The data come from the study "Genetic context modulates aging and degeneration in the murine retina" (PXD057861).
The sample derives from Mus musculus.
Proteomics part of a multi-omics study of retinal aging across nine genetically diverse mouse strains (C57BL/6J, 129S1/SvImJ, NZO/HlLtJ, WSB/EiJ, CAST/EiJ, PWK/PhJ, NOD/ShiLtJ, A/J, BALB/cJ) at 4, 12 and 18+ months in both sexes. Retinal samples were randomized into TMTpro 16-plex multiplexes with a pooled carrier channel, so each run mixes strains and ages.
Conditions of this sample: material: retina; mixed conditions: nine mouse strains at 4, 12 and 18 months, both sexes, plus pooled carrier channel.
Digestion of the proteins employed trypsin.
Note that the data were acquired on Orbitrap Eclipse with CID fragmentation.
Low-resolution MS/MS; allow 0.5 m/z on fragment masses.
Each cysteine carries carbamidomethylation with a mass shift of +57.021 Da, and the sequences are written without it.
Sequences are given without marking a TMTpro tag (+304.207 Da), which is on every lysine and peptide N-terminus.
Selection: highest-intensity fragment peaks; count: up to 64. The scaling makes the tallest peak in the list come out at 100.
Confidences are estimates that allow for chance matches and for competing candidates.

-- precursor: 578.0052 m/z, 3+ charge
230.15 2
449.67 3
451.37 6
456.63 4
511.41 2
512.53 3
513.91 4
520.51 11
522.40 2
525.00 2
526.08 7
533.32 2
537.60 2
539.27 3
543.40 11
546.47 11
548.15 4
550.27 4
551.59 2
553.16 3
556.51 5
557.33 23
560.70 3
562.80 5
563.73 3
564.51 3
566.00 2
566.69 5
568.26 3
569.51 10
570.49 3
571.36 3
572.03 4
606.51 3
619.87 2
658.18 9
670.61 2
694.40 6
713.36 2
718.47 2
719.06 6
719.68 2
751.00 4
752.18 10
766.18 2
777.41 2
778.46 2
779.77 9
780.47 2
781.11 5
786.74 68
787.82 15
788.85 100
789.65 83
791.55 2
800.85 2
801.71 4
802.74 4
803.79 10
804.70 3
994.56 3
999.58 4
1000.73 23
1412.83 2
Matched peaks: y7^2 543.40, y10^2 +AGT 658.18, b3 +LAG 546.47, b10^2 779.77
Plausible peptides: {"LAGTYSGGNKR": 0.70, "SRASAYNNLK": 0.05}
The fragments do not clearly separate these candidates.
Precursor neutral mass: 1730.994 Da